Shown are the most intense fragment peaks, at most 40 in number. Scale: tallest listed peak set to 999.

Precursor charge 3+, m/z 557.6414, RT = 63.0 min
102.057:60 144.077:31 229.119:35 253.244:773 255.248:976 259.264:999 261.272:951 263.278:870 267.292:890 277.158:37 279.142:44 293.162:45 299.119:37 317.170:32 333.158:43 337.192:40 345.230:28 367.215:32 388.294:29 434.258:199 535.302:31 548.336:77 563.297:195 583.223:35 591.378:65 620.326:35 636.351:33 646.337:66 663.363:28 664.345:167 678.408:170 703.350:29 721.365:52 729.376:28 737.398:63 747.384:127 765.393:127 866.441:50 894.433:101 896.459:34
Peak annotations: 434.258 (b1), 563.297 (b2), 678.408 (y4), 664.345 (b3), 765.393 (b4), 747.384 (b4-H2O), 894.433 (b5), 646.337 (b3-H2O), 591.378 (y3), 737.398 (a4), 866.441 (a5), 636.351 (a3), 535.302 (a2)
Peptide candidates:
#1 [TMTpro]-EETTEVSAS[Dehydrated]K[TMTpro] (0.80)
#2 [TMTpro]-EETTEVS[Dehydrated]ASK[TMTpro] (0.10)
Protein: Minor histocompatibility antigen H13 (I79_008888, G3HEA9)
Neutral mass: 1669.902 Da

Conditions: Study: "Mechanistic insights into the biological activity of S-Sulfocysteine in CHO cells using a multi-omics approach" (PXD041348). Source organism: Cricetulus griseus. Recorded for this sample: run type: fraction series; strain: CHO-K1 GS; material: cells; extract: tryptic peptides, high pH reversed-phase fraction; fraction: fraction 1. Proteolysis was carried out with trypsin. Instrument | timsTOF Pro.